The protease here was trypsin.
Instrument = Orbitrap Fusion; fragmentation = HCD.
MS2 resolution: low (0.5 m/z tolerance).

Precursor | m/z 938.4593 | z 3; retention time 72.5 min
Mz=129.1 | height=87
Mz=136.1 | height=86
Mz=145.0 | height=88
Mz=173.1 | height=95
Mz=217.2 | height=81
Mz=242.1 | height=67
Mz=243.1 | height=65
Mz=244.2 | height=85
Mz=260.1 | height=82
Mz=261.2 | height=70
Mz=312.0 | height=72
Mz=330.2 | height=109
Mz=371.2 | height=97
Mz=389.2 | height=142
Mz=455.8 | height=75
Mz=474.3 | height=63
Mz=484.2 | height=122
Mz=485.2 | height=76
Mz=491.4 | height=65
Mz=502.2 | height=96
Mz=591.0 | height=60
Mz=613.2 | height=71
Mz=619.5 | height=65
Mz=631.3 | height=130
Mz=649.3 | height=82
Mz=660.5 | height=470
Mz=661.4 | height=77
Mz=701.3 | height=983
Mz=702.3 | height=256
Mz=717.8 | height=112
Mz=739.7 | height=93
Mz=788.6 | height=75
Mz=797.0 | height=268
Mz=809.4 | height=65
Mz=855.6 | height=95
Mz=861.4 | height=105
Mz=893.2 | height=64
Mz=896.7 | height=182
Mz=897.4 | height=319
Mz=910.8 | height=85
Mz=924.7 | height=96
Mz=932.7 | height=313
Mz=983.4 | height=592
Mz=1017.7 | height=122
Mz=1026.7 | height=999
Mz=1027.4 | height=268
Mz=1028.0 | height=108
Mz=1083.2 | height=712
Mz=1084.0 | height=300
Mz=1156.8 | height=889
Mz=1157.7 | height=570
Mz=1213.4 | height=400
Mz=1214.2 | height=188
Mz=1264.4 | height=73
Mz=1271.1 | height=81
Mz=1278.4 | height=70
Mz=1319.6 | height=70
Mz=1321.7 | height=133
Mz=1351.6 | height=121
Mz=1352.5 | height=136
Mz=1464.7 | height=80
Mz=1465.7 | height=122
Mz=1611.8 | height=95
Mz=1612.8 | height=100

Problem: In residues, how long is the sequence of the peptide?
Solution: Its length is 26 residues.

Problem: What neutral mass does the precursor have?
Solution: It comes to 2812.356 Da, via (m/z − 1.00728) × 3.

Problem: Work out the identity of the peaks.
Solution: 701.3 y6; 1319.6 y11; 660.5 y11^2+; 717.8 y12^2+ +D; 797.0 y14^2+ +GT; 861.4 y15^2+ +E; 896.7 y16^2+ +A; 983.4 y18^2+ +TA; 1026.7 y19^2+ +S; 1083.2 y20^2+ +L; 1156.8 y21^2+ +F; 1213.4 y22^2+ +L; 809.4 y22^3+; 173.1 b2 +TA; 260.1 b3 +S; 389.2 b4 +E; 502.2 b5 +L; 649.3 b6 +F; 1017.7 y19-H2O^2+; 242.1 b3-H2O; 371.2 b4-H2O; 484.2 b5-H2O; 145.0 a2; 474.3 a5; 631.3 b6-H2O or b13-H2O^2+; 702.3 y6 iso1

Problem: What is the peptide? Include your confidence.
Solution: TASELFLSTAAEGTDFRTVDPETQAR
Match probability: 0.99

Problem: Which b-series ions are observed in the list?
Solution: b2, b3, b4, b5 and b6.

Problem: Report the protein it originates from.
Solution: Ankyrin repeat and KH domain-containing protein 1 isoform X1 (LOC108710905, A0A1L8GXE6), residues 102 to 127; the same sequence is also encoded elsewhere (other genes: 3).

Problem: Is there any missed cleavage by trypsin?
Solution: The peptide has 1, after R17.

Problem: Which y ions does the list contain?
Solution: y6, y11, y12, y14, y15, y16, y18, y19, y20, y21 and y22.